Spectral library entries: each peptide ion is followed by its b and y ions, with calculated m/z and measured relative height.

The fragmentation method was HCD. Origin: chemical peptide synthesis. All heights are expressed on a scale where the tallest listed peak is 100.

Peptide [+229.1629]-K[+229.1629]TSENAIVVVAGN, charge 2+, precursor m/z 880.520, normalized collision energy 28
(700.9293,100) [b9++]
(651.3951,76) [b8++]
(750.4635,44) [b10++]
(601.8609,32) [b7++]
(785.9821,18) [b11++]
(545.3188,9) [b6++]
(814.4928,6) [b12++]
(261.1194,4) [y3]
(360.1878,4) [y4]
(1301.7830,4) [b8]
(459.2562,3) [y5]
(1202.7145,3) [b7]
(1400.8513,3) [b9]
(133.0608,2) [y1]
(190.0822,2) [y2]
(558.3246,1) [y6]
(1089.6305,1) [b6]

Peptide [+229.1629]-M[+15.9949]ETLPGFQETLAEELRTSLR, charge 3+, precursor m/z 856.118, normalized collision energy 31
(923.9865,100) [y16++]
(175.1190,67) [y1]
(720.3799,67) [b4]
(373.2376,33) [y6++]
(437.7589,33) [y7++]
(644.8646,33) [y11++]
(980.5286,33) [y17++]
(1031.0524,33) [y18++]
(1095.5737,33) [y19++]

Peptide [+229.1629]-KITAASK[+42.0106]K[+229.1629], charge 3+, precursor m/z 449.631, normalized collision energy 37
(376.2757,100) [y1]
(633.4133,42) [y3]
(546.3813,26) [y2]
(471.3492,23) [b2]
(572.3969,17) [b3]
(643.4340,16) [b4]
(704.4504,14) [y4]
(273.6943,12) [y2++]
(317.2103,12) [y3++]
(775.4875,6) [y5]
(352.7289,4) [y4++]
(714.4711,4) [b5]
(286.7021,3) [b3++]

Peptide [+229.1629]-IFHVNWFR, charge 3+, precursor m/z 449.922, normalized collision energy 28
(622.3096,100) [y4]
(490.3227,92) [b2]
(314.1944,90) [b3++]
(627.3816,55) [b3]
(721.3780,41) [y5]
(508.2667,26) [y3]
(420.7501,21) [b5++]
(343.2543,18) [b1]
(363.7286,13) [b4++]
(175.1190,10) [y1]
(322.1874,9) [y2]
(429.7221,5) [y6++]
(361.1927,4) [y5++]
(503.2563,4) [y7++]
(513.7898,4) [b6++]
(726.4500,2) [b4]

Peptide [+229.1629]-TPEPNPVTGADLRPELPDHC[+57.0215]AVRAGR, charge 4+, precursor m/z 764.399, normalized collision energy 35
(463.7405,100) [y8++]
(582.9775,47) [y15+++]
(768.4089,42) [b5]
(1065.5778,40) [b8]
(331.2179,37) [b1]
(557.3132,35) [b3]
(1065.0575,23) [b18++]
(739.3701,14) [y13++]
(833.4276,14) [y23+++]
(1308.6633,14) [b11]
(175.1190,12) [y1]
(763.0623,9) [y21+++]
(865.4617,9) [b6]
(926.4738,9) [y8]
(1144.0898,9) [y21++]
(789.4148,7) [y7]
(873.9626,7) [y15++]
(569.7803,5) [y10++]
(626.3224,5) [y11++]
(876.4418,5) [y24+++]
(902.4756,5) [b15++]
(1046.0293,5) [y19++]
(1249.6377,5) [y23++]
(303.1775,2) [y3]
(395.2111,2) [y7++]
(629.3842,2) [y6]
(654.3660,2) [b4]
(964.5301,2) [b7]

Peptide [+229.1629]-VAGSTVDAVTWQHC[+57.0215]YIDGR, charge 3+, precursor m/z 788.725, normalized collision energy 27
(232.1404,100) [y2]
(920.4043,45) [y7]
(1067.0172,44) [b17++]
(859.4723,34) [b7]
(930.5094,34) [b8]
(668.2986,32) [y10++]
(460.7058,28) [y7++]
(347.1674,25) [y3]
(1029.5778,22) [b9]
(617.7747,20) [y9++]
(753.3513,20) [y12++]
(791.4148,17) [b13++]
(1009.5038,17) [b16++]
(1048.4629,16) [y8]
(1130.6255,16) [b10]
(623.3148,15) [y5]
(645.3769,15) [b5]
(1234.5422,14) [y9]
(1335.5898,13) [y10]
(744.4453,12) [b6]
(329.2386,10) [b1]
(952.9618,10) [b15++]
(871.4301,9) [b14++]
(175.1190,8) [y1]
(544.3292,8) [b4]
(1018.4681,8) [y18++]
(717.8328,6) [y11++]
(1444.7633,6) [b12]
(400.2757,5) [b2]
(460.2514,5) [y4]
(524.7351,4) [y8++]